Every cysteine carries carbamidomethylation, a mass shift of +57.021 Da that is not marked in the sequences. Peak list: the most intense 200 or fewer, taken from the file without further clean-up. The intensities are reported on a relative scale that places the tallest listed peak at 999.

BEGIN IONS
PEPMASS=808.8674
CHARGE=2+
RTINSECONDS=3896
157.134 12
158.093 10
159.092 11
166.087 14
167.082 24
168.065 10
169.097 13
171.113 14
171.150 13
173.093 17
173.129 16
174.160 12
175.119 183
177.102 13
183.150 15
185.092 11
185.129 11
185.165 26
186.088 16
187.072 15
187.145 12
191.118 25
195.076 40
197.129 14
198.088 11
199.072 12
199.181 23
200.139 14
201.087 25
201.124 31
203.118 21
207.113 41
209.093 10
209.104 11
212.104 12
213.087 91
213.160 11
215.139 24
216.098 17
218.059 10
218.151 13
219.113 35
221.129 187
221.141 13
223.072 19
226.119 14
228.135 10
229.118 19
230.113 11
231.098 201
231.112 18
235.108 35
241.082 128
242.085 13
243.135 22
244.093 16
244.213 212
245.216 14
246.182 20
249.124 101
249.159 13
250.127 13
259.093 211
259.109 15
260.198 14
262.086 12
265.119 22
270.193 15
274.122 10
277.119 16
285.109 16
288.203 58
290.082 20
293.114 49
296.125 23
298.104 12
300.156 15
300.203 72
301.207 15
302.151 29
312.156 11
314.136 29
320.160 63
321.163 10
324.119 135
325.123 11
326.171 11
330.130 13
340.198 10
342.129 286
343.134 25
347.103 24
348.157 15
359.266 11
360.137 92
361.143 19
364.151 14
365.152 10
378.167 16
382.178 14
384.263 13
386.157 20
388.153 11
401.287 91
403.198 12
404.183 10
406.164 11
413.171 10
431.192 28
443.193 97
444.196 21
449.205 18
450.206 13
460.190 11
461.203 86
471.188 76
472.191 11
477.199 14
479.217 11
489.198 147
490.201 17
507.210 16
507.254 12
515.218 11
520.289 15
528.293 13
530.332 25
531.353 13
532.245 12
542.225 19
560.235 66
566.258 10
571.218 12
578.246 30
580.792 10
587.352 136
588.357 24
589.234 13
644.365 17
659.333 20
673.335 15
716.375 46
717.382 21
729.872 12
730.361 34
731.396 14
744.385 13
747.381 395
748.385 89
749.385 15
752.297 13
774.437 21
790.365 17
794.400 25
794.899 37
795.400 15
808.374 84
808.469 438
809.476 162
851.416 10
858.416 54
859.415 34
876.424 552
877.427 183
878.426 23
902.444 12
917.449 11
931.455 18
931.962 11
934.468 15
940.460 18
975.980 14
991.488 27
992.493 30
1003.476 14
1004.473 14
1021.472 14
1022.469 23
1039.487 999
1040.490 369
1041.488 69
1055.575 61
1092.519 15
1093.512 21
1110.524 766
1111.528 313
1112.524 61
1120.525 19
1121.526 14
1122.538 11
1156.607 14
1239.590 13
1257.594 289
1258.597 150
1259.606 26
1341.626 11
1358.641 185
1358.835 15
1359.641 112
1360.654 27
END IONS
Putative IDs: {"EETFAYECGELLR": "99%"}
Theoretical neutral mass: 1615.7188 Da; Precursor error: +0.9 ppm; Cleavages seen: 11 of 12; Organism: Entamoeba histolytica; Neutral mass: 1615.720 Da; Order not fixed by the main ion series: none
Assigned peaks:
158.093	y_1-NH3
175.119	y_1
187.072	int. GE
191.118	int. FA-CO
207.113	int. AY-CO
215.139	int. EL-CO
218.059	int. CG
219.113	int. FA
221.129	int. TF-CO
231.098	a_2
231.112	int. TF-H2O
235.108	int. AY
241.082	b_2-H2O
242.085	b_2-H2O+i
243.135	int. EL
249.124	int. TF
250.127	int. TF+i
259.093	b_2
262.086	int. EC-CO
265.119	int. YE-CO
270.193	y_2-H2O
288.203	y_2
290.082	int. EC
293.114	int. YE
300.156	int. GEL
302.151	int. TFA-H2O
320.160	int. TFA
321.163	int. TFA+i
342.129	b_3-H2O
343.134	b_3-H2O+i
347.103	int. ECG
360.137	b_3
361.143	b_3+i
364.151	int. AYE
378.167	int. ETF
382.178	int. FAY
384.263	y_3-NH3
401.287	y_3
449.205	int. ETFA
460.190	int. CGEL
479.217	a_4
489.198	b_4-H2O
490.201	b_4-H2O+i
507.210	b_4
530.332	y_4
560.235	b_5-H2O
578.246	b_5
587.352	y_5
588.357	y_5+i
730.361	y_6-NH3
747.381	y_6
748.385	y_6+i
749.385	y_6+2i
858.416	y_7-H2O
859.415	y_7-H2O+i
876.424	y_7
877.427	y_7+i
878.426	y_7+2i
1021.472	y_8-H2O
1022.469	y_8-NH3
1039.487	y_8
1040.490	y_8+i
1041.488	y_8+2i
1092.519	y_9-H2O
1110.524	y_9
1111.528	y_9+i
1112.524	y_9+2i
1239.590	y_10-H2O
1257.594	y_10
1258.597	y_10+i
1259.606	y_10+2i
1341.626	y_11-NH3
1358.641	y_11
1359.641	y_11+i
1360.654	y_11+2i

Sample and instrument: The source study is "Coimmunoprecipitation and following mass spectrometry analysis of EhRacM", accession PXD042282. The material is from Entamoeba histolytica HM-1:IMSS. Recorded for this sample: strain: HM-1:IMSS; material: trophozoites; genotype: HA-EhRacM overexpression; treatment: DSP crosslinking; medium: BIS medium; extract: anti-HA co-immunoprecipitation eluate. The peptides come from proteins digested with trypsin. Acquired on Orbitrap Fusion Lumos.